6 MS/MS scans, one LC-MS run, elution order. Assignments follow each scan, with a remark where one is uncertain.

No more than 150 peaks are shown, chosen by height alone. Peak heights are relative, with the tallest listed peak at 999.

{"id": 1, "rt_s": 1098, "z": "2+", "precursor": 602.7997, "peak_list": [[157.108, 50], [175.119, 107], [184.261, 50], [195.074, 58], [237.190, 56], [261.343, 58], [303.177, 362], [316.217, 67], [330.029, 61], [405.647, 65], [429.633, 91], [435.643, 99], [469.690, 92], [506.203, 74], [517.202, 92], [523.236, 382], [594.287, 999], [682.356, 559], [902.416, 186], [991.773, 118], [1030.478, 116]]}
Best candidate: RNHDLHEQR
How sure: uncertain, 60%
Not ruled out: another sequence or form, uncertain, 40%
Peak assignments:
157.108  y1-H2O
175.119  y1
303.177  y2
506.203  b4-NH3
523.236  b4
594.287  prec-NH3++
682.356  y5
902.416  b7
1030.478  b8

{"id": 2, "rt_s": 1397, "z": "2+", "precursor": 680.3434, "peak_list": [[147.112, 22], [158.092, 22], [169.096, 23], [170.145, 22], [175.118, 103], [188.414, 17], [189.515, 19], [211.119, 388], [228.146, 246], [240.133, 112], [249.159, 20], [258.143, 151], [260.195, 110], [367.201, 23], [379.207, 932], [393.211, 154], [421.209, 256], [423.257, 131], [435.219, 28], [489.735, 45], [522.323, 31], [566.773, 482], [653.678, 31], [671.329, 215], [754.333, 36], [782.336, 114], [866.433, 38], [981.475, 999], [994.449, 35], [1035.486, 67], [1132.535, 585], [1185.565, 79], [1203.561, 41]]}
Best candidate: ARPGPVGSGSDFGR
How sure: secure, 99%
Peak assignments:
158.092  y1-NH3
175.118  y1
211.119  b2-NH3
228.146  b2
379.207  y3
489.735  y10++
566.773  y12++
671.329  prec-H2O++
782.336  y8
981.475  b11
1035.486  y11
1132.535  y12
1185.565  b13

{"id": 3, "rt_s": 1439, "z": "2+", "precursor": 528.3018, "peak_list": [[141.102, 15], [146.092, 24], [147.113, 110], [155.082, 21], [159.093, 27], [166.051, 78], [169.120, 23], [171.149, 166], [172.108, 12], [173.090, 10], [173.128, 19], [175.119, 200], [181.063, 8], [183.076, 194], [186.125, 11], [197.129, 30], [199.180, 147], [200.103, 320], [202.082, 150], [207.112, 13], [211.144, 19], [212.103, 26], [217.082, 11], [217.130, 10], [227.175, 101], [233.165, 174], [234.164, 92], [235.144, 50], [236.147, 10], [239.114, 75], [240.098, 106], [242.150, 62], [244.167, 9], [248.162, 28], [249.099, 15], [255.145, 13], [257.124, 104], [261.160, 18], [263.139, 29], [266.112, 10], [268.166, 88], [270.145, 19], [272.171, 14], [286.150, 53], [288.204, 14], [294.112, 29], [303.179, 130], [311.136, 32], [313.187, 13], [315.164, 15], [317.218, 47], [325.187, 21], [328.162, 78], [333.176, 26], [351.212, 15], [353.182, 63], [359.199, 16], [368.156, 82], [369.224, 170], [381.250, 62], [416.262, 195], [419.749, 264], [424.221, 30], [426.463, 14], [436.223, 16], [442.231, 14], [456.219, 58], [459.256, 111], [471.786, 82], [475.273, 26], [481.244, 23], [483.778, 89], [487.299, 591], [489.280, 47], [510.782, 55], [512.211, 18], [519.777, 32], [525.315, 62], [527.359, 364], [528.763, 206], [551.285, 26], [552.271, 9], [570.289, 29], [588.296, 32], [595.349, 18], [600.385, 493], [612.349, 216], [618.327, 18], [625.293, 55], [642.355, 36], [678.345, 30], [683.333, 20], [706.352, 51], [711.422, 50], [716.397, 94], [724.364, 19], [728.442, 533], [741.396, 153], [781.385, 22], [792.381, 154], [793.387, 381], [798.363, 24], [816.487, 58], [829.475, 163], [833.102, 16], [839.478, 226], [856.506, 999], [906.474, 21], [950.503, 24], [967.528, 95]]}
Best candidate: AQQQIALQR
How sure: secure, 99%
Peak assignments:
172.108  a2
175.119  y1
183.076  b2-NH3
200.103  b2
242.150  internal-QI
257.124  internal-QQ
286.150  y2-NH3
303.179  y2
311.136  b3-NH3
313.187  internal-QIA
328.162  b3
416.262  y3
456.219  b4
487.299  y4
600.385  y5
711.422  y6-NH3
728.442  y6
839.478  y7-NH3
856.506  y7
967.528  y8-NH3

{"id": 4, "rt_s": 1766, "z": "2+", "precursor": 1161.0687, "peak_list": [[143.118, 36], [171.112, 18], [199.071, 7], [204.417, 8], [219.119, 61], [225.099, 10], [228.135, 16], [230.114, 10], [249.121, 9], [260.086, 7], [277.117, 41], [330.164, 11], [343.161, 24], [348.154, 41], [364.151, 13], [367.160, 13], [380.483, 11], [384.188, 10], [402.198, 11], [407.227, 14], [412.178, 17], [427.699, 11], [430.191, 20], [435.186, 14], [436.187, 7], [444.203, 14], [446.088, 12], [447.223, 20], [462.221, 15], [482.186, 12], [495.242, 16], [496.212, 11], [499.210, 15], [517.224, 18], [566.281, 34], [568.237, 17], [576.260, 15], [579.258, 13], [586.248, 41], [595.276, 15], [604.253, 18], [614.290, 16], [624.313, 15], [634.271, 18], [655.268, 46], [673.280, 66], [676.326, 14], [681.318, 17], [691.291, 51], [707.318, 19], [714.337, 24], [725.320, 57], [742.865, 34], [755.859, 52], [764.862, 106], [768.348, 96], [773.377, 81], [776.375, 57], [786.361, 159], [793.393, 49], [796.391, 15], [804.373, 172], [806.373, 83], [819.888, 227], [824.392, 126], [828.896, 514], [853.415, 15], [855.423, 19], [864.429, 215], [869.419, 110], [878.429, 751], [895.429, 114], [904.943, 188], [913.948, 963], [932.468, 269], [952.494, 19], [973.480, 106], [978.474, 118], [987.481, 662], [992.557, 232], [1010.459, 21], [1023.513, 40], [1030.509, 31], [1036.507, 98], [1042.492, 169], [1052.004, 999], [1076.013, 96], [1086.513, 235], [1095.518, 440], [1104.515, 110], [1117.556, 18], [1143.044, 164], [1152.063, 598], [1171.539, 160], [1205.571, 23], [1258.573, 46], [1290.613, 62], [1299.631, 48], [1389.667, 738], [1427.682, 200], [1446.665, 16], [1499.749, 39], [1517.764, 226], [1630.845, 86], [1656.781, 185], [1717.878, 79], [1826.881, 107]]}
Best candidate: GLGDSSSSLKPSSSHTQVAFESI
How sure: secure, 99%
Source protein: Probable alpha,alpha-trehalose-phosphate synthase [UDP-forming] 8 (TPS8, Q0WUI9)
Peak assignments:
143.118  a2
171.112  b2
225.099  internal-SH
228.135  b3
230.114  internal-TQ
249.121  internal-FE-CO
260.086  internal-GDS
277.117  internal-FE
330.164  y3-H2O
343.161  b4
348.154  internal-AFE
364.151  internal-FES
402.198  a5
412.178  b5-H2O
430.191  b5
435.186  internal-AFES
436.187  internal-AFES 13C
447.223  internal-VAFE
495.242  y4
496.212  internal-PSSSH
499.210  b6-H2O
517.224  b6
566.281  y5
576.260  a7
586.248  b7-H2O
604.253  b7
673.280  b8-H2O
691.291  b8
714.337  b15++
755.859  b16-H2O++
764.862  b16++
776.375  y7-NH3
786.361  b9-H2O
804.373  b9
819.888  b17-H2O++
828.896  b17++
869.419  b18-H2O++
878.429  b18++
904.943  b19-H2O++
913.948  b19++
932.468  b10
978.474  b20-H2O++
987.481  b20++
1052.004  b21++
1076.013  y21++
1086.513  b22-H2O++
1095.518  b22++
1152.063  prec-H2O++
1205.571  y11
1290.613  b14
1389.667  y13
1427.682  b15
1499.749  y14-H2O
1517.764  y14
1630.845  y15
1656.781  b17
1717.878  y16
1826.881  b19

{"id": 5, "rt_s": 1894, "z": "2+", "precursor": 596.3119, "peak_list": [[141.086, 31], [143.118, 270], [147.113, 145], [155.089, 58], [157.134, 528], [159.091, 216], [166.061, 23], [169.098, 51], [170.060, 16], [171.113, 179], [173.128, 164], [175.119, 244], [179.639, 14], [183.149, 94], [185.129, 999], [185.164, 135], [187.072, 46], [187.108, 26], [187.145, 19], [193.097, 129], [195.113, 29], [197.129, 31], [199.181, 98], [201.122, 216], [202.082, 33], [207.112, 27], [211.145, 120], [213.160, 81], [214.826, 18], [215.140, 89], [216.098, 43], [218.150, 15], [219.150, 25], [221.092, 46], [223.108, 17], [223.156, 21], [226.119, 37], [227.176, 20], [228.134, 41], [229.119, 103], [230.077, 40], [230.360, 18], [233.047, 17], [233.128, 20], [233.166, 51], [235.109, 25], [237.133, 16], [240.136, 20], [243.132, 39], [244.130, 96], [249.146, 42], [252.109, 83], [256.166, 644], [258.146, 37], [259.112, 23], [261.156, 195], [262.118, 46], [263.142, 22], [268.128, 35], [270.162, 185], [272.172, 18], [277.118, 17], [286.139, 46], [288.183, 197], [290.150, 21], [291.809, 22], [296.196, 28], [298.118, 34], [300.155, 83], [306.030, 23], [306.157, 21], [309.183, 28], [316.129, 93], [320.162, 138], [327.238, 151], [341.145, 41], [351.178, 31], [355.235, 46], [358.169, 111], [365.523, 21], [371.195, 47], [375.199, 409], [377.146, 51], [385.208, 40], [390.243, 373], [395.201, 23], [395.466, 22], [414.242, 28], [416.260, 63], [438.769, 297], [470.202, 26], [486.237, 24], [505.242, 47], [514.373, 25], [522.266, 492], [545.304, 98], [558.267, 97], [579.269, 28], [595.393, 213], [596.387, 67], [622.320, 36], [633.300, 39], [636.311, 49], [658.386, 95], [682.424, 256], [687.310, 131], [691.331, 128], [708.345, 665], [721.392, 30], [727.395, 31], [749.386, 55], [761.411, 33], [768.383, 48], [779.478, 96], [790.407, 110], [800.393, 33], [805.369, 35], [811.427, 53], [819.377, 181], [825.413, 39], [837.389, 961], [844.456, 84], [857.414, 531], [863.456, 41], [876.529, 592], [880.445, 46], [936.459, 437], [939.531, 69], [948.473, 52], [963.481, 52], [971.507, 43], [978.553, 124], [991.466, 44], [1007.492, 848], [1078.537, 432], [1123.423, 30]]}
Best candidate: LAAVEWFNNK
How sure: secure, 99%
Peak assignments:
143.118  internal-AV-CO
147.113  y1
157.134  a2
159.091  imm W
171.113  internal-AV
185.129  b2
201.122  internal-VE-CO
229.119  internal-VE
244.130  y2-NH3
256.166  b3
261.156  y2
262.118  internal-FN
298.118  internal-EW-H2O
300.155  internal-AVE
316.129  internal-EW
327.238  a4
355.235  b4
358.169  y3-NH3
371.195  internal-AAVE
375.199  y3
486.237  internal-AVEW
505.242  y4-NH3
522.266  y4
708.345  y5
819.377  y6-H2O
837.389  y6
936.459  y7
1007.492  y8
1078.537  y9

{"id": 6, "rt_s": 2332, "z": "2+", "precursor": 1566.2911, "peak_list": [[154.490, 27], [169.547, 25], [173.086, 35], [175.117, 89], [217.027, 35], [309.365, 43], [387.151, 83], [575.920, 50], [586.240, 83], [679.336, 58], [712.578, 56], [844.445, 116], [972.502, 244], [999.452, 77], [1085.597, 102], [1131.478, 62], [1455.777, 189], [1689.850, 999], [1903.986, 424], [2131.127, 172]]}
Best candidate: AQQEEIGDGANLTISFAGELLQNAEELIR via the M+2 peak
How sure: probable, 85%
Not ruled out: another sequence or form, outside chance, 15%
Source protein: T-complex protein 1 subunit theta (CCT8, Q94K05)
Peak assignments:
175.117  y1
387.151  internal-QEE
586.240  b5
844.445  y7
972.502  y8
999.452  b10
1085.597  y9
1455.777  y13
1689.850  y15
1903.986  y17
2131.127  y19

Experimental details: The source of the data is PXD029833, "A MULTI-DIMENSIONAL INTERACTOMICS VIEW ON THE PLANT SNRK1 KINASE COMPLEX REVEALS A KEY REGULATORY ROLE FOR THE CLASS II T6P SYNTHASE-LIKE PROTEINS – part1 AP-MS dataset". The sample was prepared from Arabidopsis thaliana. Protease: trypsin.